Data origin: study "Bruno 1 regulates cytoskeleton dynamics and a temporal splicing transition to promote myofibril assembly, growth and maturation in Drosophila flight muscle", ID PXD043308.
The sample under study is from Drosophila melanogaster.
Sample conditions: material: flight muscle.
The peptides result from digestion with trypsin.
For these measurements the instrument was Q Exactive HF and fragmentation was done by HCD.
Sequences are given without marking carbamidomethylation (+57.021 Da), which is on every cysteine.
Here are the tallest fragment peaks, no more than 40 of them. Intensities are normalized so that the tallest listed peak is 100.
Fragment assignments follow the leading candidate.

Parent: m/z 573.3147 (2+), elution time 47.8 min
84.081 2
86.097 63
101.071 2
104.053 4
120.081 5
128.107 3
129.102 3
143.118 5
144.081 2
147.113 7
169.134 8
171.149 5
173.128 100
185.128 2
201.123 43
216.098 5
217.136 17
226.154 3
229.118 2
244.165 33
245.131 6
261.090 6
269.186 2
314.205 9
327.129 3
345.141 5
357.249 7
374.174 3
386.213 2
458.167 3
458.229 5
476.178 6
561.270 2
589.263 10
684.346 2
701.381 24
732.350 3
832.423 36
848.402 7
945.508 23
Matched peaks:
mz,ion
147.113,y1
244.165,y2
357.249,y3
701.381,y6
832.423,y7
945.508,y8
201.123,b2
314.205,b3
129.102,y1-H2O
226.154,y2-H2O
173.128,a2
216.098,int SQ
217.136,int IM-CO
245.131,int IM
261.090,int ME
327.129,int ESQ-H2O
345.141,int ESQ
374.174,int IME
476.178,int MESQ
84.081,immonium K-NH3
86.097,immonium L/I
101.071,immonium Q
104.053,immonium M
Ranked matches:
1. SIIMESQLPK (prob. 99%)
Modified residues: none | Elemental formula: C50H88N12O16S | Precursor error: -1.2 ppm | Share of listed intensity explained: 85% | Cleavages seen: 6 of 9 | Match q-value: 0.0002 | Order not fixed by the main ion series: S1-I2, E5-Q7